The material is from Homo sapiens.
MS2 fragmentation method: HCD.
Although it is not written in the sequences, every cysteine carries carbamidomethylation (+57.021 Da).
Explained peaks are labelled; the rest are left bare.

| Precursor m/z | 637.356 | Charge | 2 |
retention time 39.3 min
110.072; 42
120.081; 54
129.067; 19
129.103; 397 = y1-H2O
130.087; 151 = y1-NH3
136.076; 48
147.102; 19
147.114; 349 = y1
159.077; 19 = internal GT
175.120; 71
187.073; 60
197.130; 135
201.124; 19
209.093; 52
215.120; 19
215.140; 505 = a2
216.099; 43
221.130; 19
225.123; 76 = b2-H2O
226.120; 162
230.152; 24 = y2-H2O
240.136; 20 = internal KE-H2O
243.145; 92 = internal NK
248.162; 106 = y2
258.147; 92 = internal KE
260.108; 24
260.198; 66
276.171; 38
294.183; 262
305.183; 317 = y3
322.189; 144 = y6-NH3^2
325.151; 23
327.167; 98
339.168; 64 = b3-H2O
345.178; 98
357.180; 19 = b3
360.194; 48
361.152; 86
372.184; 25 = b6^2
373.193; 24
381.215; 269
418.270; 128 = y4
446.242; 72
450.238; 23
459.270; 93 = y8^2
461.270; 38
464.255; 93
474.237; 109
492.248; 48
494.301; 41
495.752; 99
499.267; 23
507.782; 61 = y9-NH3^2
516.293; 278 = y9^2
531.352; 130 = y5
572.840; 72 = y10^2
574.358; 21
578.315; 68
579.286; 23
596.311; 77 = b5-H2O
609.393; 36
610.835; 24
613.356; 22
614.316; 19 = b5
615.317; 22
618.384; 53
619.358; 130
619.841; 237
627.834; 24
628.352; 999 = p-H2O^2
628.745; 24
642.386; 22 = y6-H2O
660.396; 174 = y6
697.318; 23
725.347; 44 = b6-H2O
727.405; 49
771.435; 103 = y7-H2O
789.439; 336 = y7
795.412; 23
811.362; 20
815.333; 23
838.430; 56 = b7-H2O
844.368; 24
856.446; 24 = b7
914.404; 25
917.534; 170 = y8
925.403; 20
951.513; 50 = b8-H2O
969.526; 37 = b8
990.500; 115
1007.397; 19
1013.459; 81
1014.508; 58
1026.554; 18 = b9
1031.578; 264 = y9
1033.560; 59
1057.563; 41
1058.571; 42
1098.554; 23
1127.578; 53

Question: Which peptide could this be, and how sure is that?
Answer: EINKEELLGTK (99%)

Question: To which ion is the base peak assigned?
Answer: The peak at m/z 628.352 is the ion p-H2O^2, which here means the whole peptide after loss of water.

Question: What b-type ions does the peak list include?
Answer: b3, b5, b6, b7, b8 and b9.

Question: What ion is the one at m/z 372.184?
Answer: Ion b6^2 is the peak at m/z 372.184: the first 6 residues (EINKEE), charge 2+.

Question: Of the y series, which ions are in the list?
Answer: y1, y2, y3, y4, y5, y6, y7, y8, y9 and y10.